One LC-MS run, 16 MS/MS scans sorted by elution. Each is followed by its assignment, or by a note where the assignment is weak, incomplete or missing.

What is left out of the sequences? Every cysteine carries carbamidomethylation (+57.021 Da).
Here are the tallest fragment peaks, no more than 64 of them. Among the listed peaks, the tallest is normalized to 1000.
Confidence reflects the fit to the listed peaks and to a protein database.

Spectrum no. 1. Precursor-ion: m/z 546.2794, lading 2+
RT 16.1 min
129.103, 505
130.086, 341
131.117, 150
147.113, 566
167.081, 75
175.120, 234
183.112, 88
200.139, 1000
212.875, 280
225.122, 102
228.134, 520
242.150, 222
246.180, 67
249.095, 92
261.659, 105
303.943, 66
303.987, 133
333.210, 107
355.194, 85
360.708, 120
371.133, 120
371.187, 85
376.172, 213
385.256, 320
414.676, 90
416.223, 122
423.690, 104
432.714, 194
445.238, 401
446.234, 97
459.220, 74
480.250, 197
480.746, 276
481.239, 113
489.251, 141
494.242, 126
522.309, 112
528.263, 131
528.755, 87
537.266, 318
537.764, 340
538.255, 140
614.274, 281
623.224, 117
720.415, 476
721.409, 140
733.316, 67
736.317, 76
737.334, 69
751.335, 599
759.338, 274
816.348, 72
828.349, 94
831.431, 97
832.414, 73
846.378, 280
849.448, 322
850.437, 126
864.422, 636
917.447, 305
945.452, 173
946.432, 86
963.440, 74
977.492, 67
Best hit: NIIHGSDSVK + a sodium ion in place of a proton (+21.982 Da) (site open)
Chance of being right: 0.90
Matched peaks: 147.11 is y1 | 246.18 is y2 | 333.21 is y3 | 614.27 is y6 | 751.34 is y7 | 376.17 is y7(2+) | 864.42 is y8 | 432.71 is y8(2+) | 977.49 is y9 | 489.25 is y9(2+) | 228.13 is b2 | 759.34 is b7 | 846.38 is b8 | 423.69 is b8(2+) | 945.45 is b9 | 129.10 is y1-H2O | 130.09 is y1-NH3 | 733.32 is y7-H2O | 480.25 is y9-H2O(2+) | 480.75 is y9-NH3(2+) | 828.35 is b8-H2O | 414.68 is b8-H2O(2+) | 200.14 is a2 | 917.45 is a9 | 537.27 is parent-H2O(2+) | 537.76 is parent-NH3(2+)

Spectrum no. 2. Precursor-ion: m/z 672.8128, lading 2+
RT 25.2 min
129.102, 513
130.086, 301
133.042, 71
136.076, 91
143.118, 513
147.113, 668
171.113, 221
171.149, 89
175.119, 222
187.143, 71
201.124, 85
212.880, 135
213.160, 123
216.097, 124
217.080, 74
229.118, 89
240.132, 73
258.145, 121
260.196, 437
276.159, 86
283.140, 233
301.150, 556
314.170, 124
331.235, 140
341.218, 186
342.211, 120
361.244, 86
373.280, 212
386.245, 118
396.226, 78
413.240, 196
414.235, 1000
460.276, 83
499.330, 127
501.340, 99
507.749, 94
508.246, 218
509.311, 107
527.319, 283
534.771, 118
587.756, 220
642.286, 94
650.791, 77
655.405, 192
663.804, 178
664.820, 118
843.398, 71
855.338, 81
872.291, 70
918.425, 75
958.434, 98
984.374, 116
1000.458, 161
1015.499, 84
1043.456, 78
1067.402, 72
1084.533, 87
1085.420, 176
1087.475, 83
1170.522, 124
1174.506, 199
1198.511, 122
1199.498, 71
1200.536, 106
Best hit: GLSEDTTEETLK with a sodium ion in place of a proton (+21.982 Da); the site is not settled
Chance of being right: 0.90
Matched peaks: 147.11 is y1 | 260.20 is y2 | 361.24 is y3 | 958.43 is y8 | 1087.48 is y9 | 1174.51 is y10 | 587.76 is y10(2+) | 171.11 is b2 | 258.15 is b3 | 855.34 is b8 | 984.37 is b9 | 1085.42 is b10 | 1198.51 is b11 | 129.10 is y1-H2O | 130.09 is y1-NH3 | 240.13 is b3-H2O | 143.12 is a2 | 663.80 is parent-H2O(2+)

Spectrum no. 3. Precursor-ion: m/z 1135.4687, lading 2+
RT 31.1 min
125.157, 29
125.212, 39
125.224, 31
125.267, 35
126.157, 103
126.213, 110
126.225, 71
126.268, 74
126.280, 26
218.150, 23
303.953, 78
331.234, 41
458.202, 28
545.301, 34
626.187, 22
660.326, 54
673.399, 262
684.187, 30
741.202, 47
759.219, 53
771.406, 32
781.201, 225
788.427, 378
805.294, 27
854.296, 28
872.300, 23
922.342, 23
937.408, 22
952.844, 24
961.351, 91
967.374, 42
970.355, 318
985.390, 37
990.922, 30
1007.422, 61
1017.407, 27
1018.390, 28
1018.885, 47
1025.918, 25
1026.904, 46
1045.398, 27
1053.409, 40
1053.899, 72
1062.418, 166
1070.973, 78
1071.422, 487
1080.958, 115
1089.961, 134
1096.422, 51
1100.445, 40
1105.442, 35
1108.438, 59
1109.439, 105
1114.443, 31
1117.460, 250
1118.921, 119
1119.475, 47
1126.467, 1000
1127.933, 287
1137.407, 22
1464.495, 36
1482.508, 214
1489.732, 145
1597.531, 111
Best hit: ECCHGDLLECADDRADLAK plus a sodium ion in place of a proton (+21.982 Da), site not determined
Chance of being right: 0.90
Matched peaks: 218.15 is y2 | 331.23 is y3 | 673.40 is y6 | 788.43 is y7 | 990.92 is y17(2+) | 759.22 is b6 | 872.30 is b7 | 985.39 is b8 | 1482.51 is b12 | 1597.53 is b13 | 970.36 is b16(2+) | 1026.90 is b17(2+) | 1062.42 is b18(2+) | 771.41 is y7-NH3 | 626.19 is b5-H2O | 741.20 is b6-H2O | 854.30 is b7-H2O | 967.37 is b8-H2O | 1464.50 is b12-H2O | 961.35 is b16-H2O(2+) | 1018.39 is b17-NH3(2+) | 1053.41 is b18-H2O(2+) | 1053.90 is b18-NH3(2+) | 1126.47 is parent-H2O(2+) | 458.20 is internal-ADDR | 1018.89 is b17-NH3(2+) M+1

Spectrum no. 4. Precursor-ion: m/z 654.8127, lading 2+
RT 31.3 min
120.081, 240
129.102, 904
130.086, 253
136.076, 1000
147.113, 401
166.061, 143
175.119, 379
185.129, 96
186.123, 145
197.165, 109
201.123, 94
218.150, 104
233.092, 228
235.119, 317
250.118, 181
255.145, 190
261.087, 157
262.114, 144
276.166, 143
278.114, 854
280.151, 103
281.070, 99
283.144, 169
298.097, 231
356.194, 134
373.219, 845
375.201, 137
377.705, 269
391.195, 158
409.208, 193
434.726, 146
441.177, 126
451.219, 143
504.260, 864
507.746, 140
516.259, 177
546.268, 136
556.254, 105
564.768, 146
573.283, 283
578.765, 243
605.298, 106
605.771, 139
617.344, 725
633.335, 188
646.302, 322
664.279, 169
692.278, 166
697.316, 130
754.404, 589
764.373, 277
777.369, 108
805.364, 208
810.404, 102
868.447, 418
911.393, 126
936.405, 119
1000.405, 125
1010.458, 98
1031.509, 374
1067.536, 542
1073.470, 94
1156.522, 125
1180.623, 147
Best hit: YNYNHLMPTR
Chance of being right: 0.99
Bonds covered: 9 of 9
Matched peaks: 175.12 is y1 | 276.17 is y2 | 373.22 is y3 | 504.26 is y4 | 617.34 is y5 | 754.40 is y6 | 377.71 is y6(2+) | 868.45 is y7 | 434.73 is y7(2+) | 1031.51 is y8 | 516.26 is y8(2+) | 573.28 is y9(2+) | 278.11 is b2 | 441.18 is b3 | 692.28 is b5 | 805.36 is b6 | 936.41 is b7 | 356.19 is y3-NH3 | 507.75 is y8-NH3(2+) | 564.77 is y9-NH3(2+) | 261.09 is b2-NH3 | 250.12 is a2 | 777.37 is a6 | 646.30 is parent-NH3(2+) | 136.08 is immonium Y

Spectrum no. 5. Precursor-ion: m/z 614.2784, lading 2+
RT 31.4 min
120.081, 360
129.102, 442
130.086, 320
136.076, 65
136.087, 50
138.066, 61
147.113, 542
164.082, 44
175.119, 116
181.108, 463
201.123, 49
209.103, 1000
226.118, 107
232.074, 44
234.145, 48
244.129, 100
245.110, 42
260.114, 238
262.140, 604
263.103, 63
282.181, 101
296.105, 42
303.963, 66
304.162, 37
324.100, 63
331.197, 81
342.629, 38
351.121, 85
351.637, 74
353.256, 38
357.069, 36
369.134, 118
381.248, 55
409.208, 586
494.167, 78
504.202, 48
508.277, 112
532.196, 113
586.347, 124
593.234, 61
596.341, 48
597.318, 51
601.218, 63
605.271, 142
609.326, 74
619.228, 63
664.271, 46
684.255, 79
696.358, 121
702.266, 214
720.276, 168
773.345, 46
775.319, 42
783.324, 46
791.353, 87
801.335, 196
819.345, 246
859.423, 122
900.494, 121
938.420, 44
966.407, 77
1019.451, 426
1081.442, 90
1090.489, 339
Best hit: HACYSTVFDK
Chance of being right: 0.99
Bonds covered: 9 of 9
Matched peaks: 147.11 is y1 | 262.14 is y2 | 409.21 is y3 | 508.28 is y4 | 609.33 is y5 | 696.36 is y6 | 859.42 is y7 | 1019.45 is y8 | 1090.49 is y9 | 209.10 is b2 | 369.13 is b3 | 532.20 is b4 | 619.23 is b5 | 720.28 is b6 | 819.35 is b7 | 966.41 is b8 | 1081.44 is b9 | 129.10 is y1-H2O | 130.09 is y1-NH3 | 244.13 is y2-H2O | 245.11 is y2-NH3 | 351.12 is b3-H2O | 601.22 is b5-H2O | 702.27 is b6-H2O | 351.64 is b6-H2O(2+) | 801.34 is b7-H2O | 181.11 is a2 | 504.20 is a4 | 791.35 is a7 | 938.42 is a8 | 605.27 is parent-H2O(2+) | 201.12 is internal-TV | 232.07 is internal-AC | 263.10 is internal-FD | 296.11 is internal-CY-CO | 324.10 is internal-CY | 120.08 is immonium F | 136.08 is immonium Y

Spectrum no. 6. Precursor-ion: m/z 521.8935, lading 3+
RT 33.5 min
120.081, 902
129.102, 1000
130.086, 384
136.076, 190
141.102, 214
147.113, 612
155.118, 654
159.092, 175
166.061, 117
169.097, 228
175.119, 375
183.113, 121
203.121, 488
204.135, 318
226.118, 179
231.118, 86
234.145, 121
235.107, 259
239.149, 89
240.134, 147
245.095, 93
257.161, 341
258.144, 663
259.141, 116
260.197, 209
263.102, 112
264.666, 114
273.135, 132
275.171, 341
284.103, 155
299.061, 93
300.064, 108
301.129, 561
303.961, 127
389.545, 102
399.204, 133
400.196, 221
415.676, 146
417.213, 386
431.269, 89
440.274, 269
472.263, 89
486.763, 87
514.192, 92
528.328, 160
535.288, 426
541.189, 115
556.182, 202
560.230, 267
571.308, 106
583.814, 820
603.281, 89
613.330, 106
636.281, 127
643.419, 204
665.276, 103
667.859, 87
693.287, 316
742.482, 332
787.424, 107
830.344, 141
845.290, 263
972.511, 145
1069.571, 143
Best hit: DFT[-18.0106]VSAMHGDMDQK
Chance of being right: 0.75
Runners-up: D[-18.0106]FTVSAMHGDMDQK, 0.10
The fragments leave the site open.
Matched peaks (top candidate): 147.11 is y1 | 275.17 is y2 | 693.29 is y6 | 830.34 is y7 | 415.68 is y7(2+) | 560.23 is y10(2+) | 263.10 is b2 | 603.28 is b6 | 129.10 is y1-H2O | 130.09 is y1-NH3 | 257.16 is y2-H2O | 258.14 is y2-NH3 | 245.10 is b2-H2O | 235.11 is a2 | 417.21 is internal-FT[-18.0106]VS | 120.08 is immonium F

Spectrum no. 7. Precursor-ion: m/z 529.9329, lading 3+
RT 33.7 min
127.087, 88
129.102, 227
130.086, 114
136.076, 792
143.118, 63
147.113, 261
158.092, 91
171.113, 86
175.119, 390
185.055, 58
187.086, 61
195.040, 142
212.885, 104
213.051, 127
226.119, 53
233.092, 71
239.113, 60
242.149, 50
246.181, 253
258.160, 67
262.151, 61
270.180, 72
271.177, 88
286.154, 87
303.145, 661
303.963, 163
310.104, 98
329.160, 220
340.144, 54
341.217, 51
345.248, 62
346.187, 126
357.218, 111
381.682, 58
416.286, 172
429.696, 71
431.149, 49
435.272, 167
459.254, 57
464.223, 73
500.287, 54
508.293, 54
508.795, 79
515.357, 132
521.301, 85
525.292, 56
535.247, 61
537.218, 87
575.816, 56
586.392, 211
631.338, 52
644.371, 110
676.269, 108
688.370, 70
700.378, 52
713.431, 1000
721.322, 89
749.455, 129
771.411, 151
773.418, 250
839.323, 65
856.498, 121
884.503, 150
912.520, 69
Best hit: DN[-17.0265]PQTHYYAVAVVK
Chance of being right: 0.70
Matched peaks: 147.11 is y1 | 246.18 is y2 | 345.25 is y3 | 416.29 is y4 | 515.36 is y5 | 586.39 is y6 | 749.46 is y7 | 912.52 is y8 | 525.29 is y9(2+) | 575.82 is y10(2+) | 688.37 is y12(2+) | 213.05 is b2 | 310.10 is b3 | 676.27 is b6 | 839.32 is b7 | 537.22 is b9(2+) | 129.10 is y1-H2O | 130.09 is y1-NH3 | 631.34 is y11-NH3(2+) | 195.04 is b2-H2O | 185.06 is a2 | 242.15 is internal-AVA | 270.18 is internal-VAV | 341.22 is internal-AVAV | 464.22 is internal-PQTH | 136.08 is immonium Y

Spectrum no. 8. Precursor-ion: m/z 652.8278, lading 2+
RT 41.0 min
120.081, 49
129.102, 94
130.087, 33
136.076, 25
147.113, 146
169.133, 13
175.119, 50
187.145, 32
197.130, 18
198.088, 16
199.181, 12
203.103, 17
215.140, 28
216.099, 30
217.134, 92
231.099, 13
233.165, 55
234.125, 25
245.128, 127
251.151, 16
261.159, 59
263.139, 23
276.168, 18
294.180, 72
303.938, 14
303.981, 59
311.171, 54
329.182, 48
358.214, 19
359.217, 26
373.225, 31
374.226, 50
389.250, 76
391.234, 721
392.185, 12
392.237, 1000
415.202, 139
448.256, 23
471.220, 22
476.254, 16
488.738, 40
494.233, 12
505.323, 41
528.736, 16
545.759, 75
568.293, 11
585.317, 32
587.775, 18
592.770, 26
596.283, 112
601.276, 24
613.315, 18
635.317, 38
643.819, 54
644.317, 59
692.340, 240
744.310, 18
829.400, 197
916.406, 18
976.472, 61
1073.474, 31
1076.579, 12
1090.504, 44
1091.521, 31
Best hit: LTNFHGMDLTR
Chance of being right: 0.99
Bonds covered: 9 of 10
Matched peaks: 175.12 is y1 | 276.17 is y2 | 389.25 is y3 | 635.32 is y5 | 692.34 is y6 | 829.40 is y7 | 415.20 is y7(2+) | 976.47 is y8 | 488.74 is y8(2+) | 1090.50 is y9 | 545.76 is y9(2+) | 596.28 is y10(2+) | 215.14 is b2 | 329.18 is b3 | 476.25 is b4 | 613.32 is b5 | 916.41 is b8 | 1073.47 is y9-NH3 | 587.78 is y10-NH3(2+) | 197.13 is b2-H2O | 311.17 is b3-H2O | 392.19 is b7-H2O(2+) | 187.15 is a2 | 448.26 is a4 | 585.32 is a5 | 643.82 is parent-H2O(2+) | 644.32 is parent-NH3(2+) | 120.08 is immonium F

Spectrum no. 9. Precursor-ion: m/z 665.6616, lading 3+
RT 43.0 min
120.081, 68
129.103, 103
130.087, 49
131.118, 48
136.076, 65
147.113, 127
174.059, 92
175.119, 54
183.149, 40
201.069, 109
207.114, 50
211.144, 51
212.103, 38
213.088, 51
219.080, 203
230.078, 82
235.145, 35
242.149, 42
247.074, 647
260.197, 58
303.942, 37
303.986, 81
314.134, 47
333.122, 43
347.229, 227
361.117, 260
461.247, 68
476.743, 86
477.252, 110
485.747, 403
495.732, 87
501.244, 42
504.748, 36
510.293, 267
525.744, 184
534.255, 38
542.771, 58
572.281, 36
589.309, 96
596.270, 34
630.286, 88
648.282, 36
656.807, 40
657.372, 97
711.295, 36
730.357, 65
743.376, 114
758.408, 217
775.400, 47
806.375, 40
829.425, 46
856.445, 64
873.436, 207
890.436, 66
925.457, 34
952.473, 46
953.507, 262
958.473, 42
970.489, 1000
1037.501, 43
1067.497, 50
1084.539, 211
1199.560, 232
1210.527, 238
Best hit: KN[+0.9840]GVQAMVEFDSVQSAQR
Chance of being right: 0.85
Bonds covered: 8 of 17
Matched peaks: 175.12 is y1 | 461.25 is y4 | 589.31 is y5 | 775.40 is y7 | 890.44 is y8 | 1037.50 is y9 | 730.36 is b7 | 829.43 is b8 | 958.47 is b9 | 572.28 is y5-NH3 | 120.08 is immonium F

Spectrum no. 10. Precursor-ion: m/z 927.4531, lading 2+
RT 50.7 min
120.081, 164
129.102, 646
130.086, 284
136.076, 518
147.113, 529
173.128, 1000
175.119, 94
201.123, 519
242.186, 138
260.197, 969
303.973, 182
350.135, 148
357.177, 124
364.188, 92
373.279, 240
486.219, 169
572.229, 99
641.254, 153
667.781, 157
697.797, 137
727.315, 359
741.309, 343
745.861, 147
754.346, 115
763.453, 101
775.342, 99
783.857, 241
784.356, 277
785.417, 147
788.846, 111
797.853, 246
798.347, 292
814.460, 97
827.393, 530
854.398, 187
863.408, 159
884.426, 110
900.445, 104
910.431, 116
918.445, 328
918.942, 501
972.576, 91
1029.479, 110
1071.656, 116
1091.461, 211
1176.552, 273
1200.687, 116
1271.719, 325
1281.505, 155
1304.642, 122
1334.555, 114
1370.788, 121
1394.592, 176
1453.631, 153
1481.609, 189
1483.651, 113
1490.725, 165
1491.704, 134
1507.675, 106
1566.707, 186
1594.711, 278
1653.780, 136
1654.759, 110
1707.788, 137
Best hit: SIYGEKFEDENFILK with a sodium ion in place of a proton (+21.982 Da); the site is not settled
Chance of being right: 0.90
Matched peaks: 147.11 is y1 | 260.20 is y2 | 373.28 is y3 | 785.42 is y6 | 900.45 is y7 | 1029.48 is y8 | 1176.55 is y9 | 1304.64 is y10 | 1490.73 is y12 | 745.86 is y12(2+) | 1653.78 is y13 | 827.39 is y13(2+) | 201.12 is b2 | 364.19 is b3 | 1334.56 is b11 | 667.78 is b11(2+) | 1481.61 is b12 | 741.31 is b12(2+) | 1594.71 is b13 | 797.85 is b13(2+) | 1707.79 is b14 | 854.40 is b14(2+) | 129.10 is y1-H2O | 130.09 is y1-NH3 | 242.19 is y2-H2O | 788.85 is b13-H2O(2+) | 173.13 is a2 | 1453.63 is a12 | 1566.71 is a13 | 918.45 is parent-H2O(2+) | 918.94 is parent-NH3(2+) | 350.14 is internal-YGE | 120.08 is immonium F | 136.08 is immonium Y | 798.35 is b13(2+) M+1

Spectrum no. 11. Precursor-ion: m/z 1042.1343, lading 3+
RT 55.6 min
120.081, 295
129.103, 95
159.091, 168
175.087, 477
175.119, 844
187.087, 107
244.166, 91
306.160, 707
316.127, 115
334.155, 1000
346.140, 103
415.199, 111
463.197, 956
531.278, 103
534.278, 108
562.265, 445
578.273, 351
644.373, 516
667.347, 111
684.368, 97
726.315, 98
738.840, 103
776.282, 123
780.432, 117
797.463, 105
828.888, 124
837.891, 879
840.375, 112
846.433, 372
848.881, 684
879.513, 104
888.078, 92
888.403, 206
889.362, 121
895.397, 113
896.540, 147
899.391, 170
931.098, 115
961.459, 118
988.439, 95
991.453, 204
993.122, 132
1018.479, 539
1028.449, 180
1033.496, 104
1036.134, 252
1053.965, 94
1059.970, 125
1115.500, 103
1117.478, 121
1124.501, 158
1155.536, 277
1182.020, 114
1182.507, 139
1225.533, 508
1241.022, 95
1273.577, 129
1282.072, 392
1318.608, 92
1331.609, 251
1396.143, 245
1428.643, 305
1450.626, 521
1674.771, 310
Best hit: no confident match

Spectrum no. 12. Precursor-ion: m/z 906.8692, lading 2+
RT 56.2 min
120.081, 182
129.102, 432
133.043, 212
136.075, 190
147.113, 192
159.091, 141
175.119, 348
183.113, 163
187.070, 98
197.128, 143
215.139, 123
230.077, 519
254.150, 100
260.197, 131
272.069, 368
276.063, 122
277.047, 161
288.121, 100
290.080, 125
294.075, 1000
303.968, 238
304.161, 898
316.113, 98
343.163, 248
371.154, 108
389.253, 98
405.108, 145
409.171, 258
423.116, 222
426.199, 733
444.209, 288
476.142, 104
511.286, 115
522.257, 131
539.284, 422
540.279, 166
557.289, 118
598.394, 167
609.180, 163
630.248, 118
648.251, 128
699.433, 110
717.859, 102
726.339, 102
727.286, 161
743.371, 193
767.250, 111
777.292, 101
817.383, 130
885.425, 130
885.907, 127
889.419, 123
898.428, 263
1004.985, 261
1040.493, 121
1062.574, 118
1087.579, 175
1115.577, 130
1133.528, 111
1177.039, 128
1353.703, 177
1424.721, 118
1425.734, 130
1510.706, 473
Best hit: DNLTLWTSDSAGEECD
Chance of being right: 0.99
Bonds covered: 9 of 15
Matched peaks: 294.08 is y2 | 423.12 is y3 | 609.18 is y5 | 767.25 is y7 | 230.08 is b2 | 343.16 is b3 | 444.21 is b4 | 557.29 is b5 | 743.37 is b6 | 276.06 is y2-H2O | 405.11 is y3-H2O | 426.20 is b4-H2O | 539.28 is b5-H2O | 726.34 is b6-NH3 | 316.11 is internal-GEE | 476.14 is internal-GEEC | 133.04 is immonium C(cam) | 159.09 is immonium W

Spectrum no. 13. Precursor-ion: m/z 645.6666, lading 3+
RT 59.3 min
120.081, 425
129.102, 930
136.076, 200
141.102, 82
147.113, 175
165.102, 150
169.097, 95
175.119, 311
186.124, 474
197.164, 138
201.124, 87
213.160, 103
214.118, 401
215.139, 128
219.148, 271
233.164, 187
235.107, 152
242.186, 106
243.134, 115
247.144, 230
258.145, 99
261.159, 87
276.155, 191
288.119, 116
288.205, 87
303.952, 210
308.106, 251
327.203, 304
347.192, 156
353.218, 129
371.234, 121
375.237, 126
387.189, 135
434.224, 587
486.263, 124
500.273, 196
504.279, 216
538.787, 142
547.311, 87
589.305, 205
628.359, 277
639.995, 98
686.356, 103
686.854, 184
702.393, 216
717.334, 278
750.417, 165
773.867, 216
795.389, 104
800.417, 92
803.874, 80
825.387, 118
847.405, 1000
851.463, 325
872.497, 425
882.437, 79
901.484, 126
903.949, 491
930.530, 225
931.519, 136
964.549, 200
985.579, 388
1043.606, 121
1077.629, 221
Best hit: KLFIGGLSFETTDESLR and a sodium ion in place of a proton (+21.982 Da), position not fixed by the fragments
Chance of being right: 0.90
Matched peaks: 175.12 is y1 | 288.21 is y2 | 375.24 is y3 | 504.28 is y4 | 717.33 is y13(2+) | 773.87 is y14(2+) | 847.41 is y15(2+) | 903.95 is y16(2+) | 242.19 is b2 | 486.26 is y4-H2O | 186.12 is b3-H2O(2+) | 640.00 is parent-NH3(3+) | 258.15 is internal-GLS | 120.08 is immonium F

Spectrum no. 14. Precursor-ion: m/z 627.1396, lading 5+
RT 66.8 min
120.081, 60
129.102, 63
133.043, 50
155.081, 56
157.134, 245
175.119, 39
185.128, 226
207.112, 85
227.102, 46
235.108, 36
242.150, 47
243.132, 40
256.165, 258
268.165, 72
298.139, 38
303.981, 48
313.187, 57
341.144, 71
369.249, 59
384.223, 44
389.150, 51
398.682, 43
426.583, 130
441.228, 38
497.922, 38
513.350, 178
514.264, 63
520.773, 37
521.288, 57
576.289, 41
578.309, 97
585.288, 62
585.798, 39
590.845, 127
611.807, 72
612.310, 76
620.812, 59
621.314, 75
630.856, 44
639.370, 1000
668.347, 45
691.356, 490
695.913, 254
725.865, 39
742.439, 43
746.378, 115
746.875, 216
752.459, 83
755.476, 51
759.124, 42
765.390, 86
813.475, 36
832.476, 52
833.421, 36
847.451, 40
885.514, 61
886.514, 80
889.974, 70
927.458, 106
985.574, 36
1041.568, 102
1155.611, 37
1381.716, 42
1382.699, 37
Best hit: KDGNASGT[-18.0106]TLLEALDCILPPTRPTDKPLR
Chance of being right: 0.15
Runners-up: KDGNASGTT[-18.0106]LLEALDCILPPTRPTDKPLR, 0.15; KDGNAS[-18.0106]GTTLLEALDCILPPTRPTDKPLR, 0.05
The fragments leave the site open.
Matched peaks (top candidate): 175.12 is y1 | 513.35 is y4 | 590.85 is y10(2+) | 639.37 is y11(2+) | 426.58 is y11(3+) | 695.91 is y12(2+) | 752.46 is y13(2+) | 832.48 is y14(2+) | 927.46 is b10 | 520.77 is b11(2+) | 585.29 is b12(2+) | 620.81 is b13(2+) | 630.86 is y11-NH3(2+) | 227.10 is b2-NH3 | 235.11 is b5-NH3(2+) | 398.68 is b9-H2O(2+) | 576.29 is b12-H2O(2+) | 611.81 is b13-H2O(2+) | 668.35 is b14-H2O(2+) | 725.87 is b15-H2O(2+) | 157.13 is internal-AL-CO | 185.13 is internal-AL | 389.15 is internal-LDC | 133.04 is immonium C(cam) | 612.31 is b13-H2O(2+) M+1 | 621.31 is b13(2+) M+1

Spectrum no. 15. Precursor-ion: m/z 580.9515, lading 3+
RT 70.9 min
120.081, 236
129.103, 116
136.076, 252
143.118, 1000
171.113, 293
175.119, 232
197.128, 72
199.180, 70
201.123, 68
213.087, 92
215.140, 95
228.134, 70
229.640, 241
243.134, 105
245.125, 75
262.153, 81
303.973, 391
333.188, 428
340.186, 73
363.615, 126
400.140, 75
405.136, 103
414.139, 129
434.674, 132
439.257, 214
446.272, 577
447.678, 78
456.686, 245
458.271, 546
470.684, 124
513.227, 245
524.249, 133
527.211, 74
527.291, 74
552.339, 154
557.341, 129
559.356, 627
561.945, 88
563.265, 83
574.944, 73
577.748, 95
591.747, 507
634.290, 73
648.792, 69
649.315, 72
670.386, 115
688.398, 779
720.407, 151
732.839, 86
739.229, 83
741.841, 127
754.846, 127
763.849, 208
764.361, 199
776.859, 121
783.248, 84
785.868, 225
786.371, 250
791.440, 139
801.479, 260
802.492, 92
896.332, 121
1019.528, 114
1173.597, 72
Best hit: GLGTDEDTLIEILASR + a calcium ion in place of two protons (+37.947 Da) (site open)
Chance of being right: 0.90
Matched peaks: 175.12 is y1 | 262.15 is y2 | 333.19 is y3 | 446.27 is y4 | 559.36 is y5 | 688.40 is y6 | 801.48 is y7 | 649.32 is y11(2+) | 785.87 is y14(2+) | 524.25 is y14(3+) | 561.95 is y15(3+) | 171.11 is b2 | 228.13 is b3 | 245.13 is y2-NH3 | 670.39 is y6-H2O | 776.86 is y14-H2O(2+) | 143.12 is a2 | 574.94 is parent-H2O(3+) | 197.13 is internal-TL-H2O | 215.14 is internal-TL | 243.13 is internal-IE | 786.37 is y14(2+) M+1

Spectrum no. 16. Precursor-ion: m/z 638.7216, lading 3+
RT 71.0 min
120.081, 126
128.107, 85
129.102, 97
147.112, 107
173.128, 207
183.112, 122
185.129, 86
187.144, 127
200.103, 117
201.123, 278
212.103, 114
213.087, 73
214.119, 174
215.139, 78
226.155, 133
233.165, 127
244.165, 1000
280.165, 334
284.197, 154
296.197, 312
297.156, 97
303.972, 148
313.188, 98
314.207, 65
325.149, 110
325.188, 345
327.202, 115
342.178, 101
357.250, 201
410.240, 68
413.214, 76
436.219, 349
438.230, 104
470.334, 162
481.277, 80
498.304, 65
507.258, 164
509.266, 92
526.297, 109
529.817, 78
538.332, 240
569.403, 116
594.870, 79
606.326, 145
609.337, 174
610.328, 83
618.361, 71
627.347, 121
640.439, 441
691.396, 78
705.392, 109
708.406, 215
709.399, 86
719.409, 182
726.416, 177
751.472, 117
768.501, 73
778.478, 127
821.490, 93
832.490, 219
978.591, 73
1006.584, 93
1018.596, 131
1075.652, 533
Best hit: VTIAQGGVLPN[-17.0265]IQAVLLPK
Chance of being right: 0.70
Matched peaks: 147.11 is y1 | 244.17 is y2 | 357.25 is y3 | 470.33 is y4 | 569.40 is y5 | 640.44 is y6 | 768.50 is y7 | 978.59 is y9 | 1075.65 is y10 | 538.33 is y10(2+) | 594.87 is y11(2+) | 201.12 is b2 | 314.21 is b3 | 627.35 is b7 | 726.42 is b8 | 129.10 is y1-H2O | 226.16 is y2-H2O | 751.47 is y7-NH3 | 529.82 is y10-NH3(2+) | 183.11 is b2-H2O | 296.20 is b3-H2O | 609.34 is b7-H2O | 708.41 is b8-H2O | 821.49 is b9-H2O | 173.13 is a2 | 185.13 is internal-IA | 187.14 is internal-TI-CO | 200.10 is internal-AQ | 214.12 is internal-GGV | 215.14 is internal-TI | 284.20 is internal-AVL | 313.19 is internal-IAQ | 327.20 is internal-GGVL | 342.18 is internal-QGGV | 436.22 is internal-PN[-17.0265]IQ | 507.26 is internal-PN[-17.0265]IQA | 606.33 is internal-PN[-17.0265]IQAV

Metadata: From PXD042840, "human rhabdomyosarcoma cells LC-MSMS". Sample organism: Homo sapiens. Experimental condition: strain: RD cell line; EV-A71 strain H; material: cells; medium: DMEM with 2% FBS; treatment: EV-A71 infection + vehicle (PBS); dose: MOI 0.01; time: 24 h. Digestion enzyme: trypsin. Instrument: Q Exactive HF; fragmentation: HCD.